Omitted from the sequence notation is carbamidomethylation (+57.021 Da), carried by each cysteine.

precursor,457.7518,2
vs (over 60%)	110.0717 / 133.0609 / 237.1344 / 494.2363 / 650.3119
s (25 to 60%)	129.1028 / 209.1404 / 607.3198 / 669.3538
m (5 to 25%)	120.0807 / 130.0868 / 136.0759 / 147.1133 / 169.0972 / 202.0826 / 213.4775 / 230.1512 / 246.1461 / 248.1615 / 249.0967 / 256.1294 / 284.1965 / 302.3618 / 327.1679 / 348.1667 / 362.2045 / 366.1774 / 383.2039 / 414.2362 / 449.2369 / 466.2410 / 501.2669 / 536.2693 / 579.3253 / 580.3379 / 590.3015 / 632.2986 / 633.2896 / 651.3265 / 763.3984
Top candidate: VHESTITK
How sure: strong, 95%
Calculated mass: 913.4869 Da | Precursor error: +2.3 ppm | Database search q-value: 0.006 | Protein match: Putative guanine nucleotide-exchange factor SED4 (SED4, P25365) | Location: 302-309 | Taxon: Saccharomyces cerevisiae | Precursor neutral mass: 913.489 Da
Fragment matches: imm(H) at 110.07; y1-H2O at 129.10; y1-NH3 at 130.09; y1 at 147.11; a2 at 209.14; y2-H2O at 230.15; b2 at 237.13; y2 at 248.16; b3-H2O at 348.17; b3 at 366.18; precursor-NH3(2+) at 449.24
Another precursor seems to contribute: HVEQLLNSSNTK/3 at m/z 457.24, with y3 at 362.20; b4 at 494.24; y5 at 536.27; b5 at 607.32; y6 at 650.31; y7 at 763.40

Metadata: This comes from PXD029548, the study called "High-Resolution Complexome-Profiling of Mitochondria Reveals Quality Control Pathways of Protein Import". The sample under study is from Saccharomyces cerevisiae. Experimental condition: material: isolated mitochondria; extract: digitonin-solubilised protein complexes, blue native gel slice; fraction: gel slice 113. The digesting enzyme was trypsin. Instrument | Orbitrap Exploris 480.